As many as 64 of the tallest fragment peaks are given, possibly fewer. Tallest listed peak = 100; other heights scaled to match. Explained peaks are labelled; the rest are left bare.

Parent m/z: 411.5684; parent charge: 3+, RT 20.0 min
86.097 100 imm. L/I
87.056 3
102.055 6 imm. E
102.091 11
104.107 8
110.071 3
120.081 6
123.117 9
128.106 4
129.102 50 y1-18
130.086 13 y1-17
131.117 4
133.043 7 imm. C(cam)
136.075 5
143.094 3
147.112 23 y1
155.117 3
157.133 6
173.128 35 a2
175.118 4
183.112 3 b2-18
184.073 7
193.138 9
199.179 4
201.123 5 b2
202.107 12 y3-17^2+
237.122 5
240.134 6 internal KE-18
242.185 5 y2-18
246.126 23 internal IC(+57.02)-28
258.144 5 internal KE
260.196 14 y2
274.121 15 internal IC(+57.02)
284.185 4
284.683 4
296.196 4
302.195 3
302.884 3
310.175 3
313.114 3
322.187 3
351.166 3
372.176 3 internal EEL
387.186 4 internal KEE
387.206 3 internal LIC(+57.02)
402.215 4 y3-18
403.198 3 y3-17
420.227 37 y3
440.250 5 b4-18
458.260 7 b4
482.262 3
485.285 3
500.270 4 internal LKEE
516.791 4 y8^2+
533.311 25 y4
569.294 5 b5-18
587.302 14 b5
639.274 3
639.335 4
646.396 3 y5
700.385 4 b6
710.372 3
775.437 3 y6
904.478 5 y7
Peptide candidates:
1) SLKEELIC(+57.02)LK (prob. 0.50)
2) SLKEELLC(+57.02)LK (prob. 0.50)
Mass alone cannot separate the I and L versions.
Neutral mass: 1231.683 Da

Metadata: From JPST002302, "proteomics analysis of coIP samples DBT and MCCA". The analysed material came from Mus musculus. The sample: treatment: anti-MCCA antibody pull-down. The peptides result from digestion with trypsin. Acquisition details: instrument Q Exactive, fragmentation HCD.